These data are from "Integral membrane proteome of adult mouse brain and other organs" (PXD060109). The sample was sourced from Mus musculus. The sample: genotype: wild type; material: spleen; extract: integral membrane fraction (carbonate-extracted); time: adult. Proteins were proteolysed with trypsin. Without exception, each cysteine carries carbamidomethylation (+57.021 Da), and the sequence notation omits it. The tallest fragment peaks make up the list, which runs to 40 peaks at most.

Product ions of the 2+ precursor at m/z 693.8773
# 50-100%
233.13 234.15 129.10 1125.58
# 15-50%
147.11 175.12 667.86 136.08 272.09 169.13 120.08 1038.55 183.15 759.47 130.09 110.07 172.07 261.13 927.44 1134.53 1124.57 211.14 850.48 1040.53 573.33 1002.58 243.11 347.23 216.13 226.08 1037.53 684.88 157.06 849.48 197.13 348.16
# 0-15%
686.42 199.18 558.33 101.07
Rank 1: [Formyl]-QDLDKGLELISK [high]
Molecular formula: C60H103N15O22
Theoretical neutral mass: 1385.7402 Da
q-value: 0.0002
Precursor neutral mass: 1385.740 Da
Residues whose order the peaks leave open: D4-K5, G6-E8
What each peak is: 101.07 [immonium Q], 129.10 [y1-H2O], 130.09 [y1-NH3], 147.11 [y1], 157.06 [b1], 216.13 [y2-H2O], 234.15 [y2], 272.09 [b2], 347.23 [y3], 558.33 [y10^2], 684.88 [precursor-H2O^2], 759.47 [y7], 927.44 [b8], 1002.58 [y9], 1040.53 [b9]